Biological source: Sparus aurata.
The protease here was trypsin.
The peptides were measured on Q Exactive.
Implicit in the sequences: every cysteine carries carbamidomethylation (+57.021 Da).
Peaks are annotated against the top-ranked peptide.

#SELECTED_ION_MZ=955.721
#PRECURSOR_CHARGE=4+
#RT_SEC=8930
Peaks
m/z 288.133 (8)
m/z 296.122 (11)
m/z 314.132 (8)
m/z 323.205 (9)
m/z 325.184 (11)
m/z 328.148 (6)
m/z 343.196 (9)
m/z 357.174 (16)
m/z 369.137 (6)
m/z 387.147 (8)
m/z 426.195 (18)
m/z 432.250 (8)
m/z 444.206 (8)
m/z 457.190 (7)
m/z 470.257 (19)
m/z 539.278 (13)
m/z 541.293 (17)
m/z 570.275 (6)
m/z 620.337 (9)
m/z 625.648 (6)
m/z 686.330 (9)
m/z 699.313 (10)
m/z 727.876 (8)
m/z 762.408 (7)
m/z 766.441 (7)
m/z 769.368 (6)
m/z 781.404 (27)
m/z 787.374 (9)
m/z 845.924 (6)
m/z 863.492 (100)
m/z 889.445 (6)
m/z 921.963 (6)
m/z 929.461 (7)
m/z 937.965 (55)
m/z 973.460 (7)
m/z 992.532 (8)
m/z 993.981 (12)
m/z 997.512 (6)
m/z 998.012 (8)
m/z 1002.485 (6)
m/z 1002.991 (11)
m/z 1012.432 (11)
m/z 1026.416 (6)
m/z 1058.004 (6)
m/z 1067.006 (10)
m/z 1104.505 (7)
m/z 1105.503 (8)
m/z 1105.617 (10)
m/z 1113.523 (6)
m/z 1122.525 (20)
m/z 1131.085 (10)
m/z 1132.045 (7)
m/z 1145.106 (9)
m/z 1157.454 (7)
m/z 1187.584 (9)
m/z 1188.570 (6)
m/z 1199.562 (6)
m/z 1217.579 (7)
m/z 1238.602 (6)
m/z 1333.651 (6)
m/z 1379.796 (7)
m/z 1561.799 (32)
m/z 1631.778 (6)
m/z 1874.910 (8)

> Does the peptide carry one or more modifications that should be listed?
No modifications to list.

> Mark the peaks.
470.257: y4
541.293: y5
766.441: y7
863.492: y8
432.250: y8^2
992.532: y9
1105.617: y10
1561.799: y14
781.404: y14^2
845.924: y15^2
889.445: y16^2
1874.910: y17
937.965: y17^2
625.648: y17^3
1002.485: y18^2
1067.006: y19^2
1187.584: y21^2
357.174: b3
444.206: b4
686.330: b6
787.374: b7
973.460: b8
1104.505: b9
1217.579: b10
929.461: y17-NH3^2
993.981: y18-NH3^2
1058.004: y19-H2O^2
1122.525: y20-NH3^2
426.195: b4-H2O
539.278: b5-H2O
769.368: b7-H2O
1199.562: b10-H2O
288.133: TW internal
296.122: EPS-H2O internal
314.132: EPS internal
323.205: PPK internal
325.184: LQT-H2O internal
328.148: PET internal
343.196: LQT internal
369.137: QEE-H2O internal
387.147: QEE internal
457.190: EPET internal
570.275: PETEL internal
620.337: PPKAPE internal
699.313: PETELE internal
1002.991: y18^2+i
1105.503: b9+i

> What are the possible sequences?
#1 DLQSLETWMLQTLQEEPSEPETELEPPKAPEPK (99%)

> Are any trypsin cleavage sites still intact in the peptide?
Uncut after K28; total 1.

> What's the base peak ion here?
Assignment for m/z 863.492: y8, i.e. the last 8 residues (PPKAPEPK), charge 1+.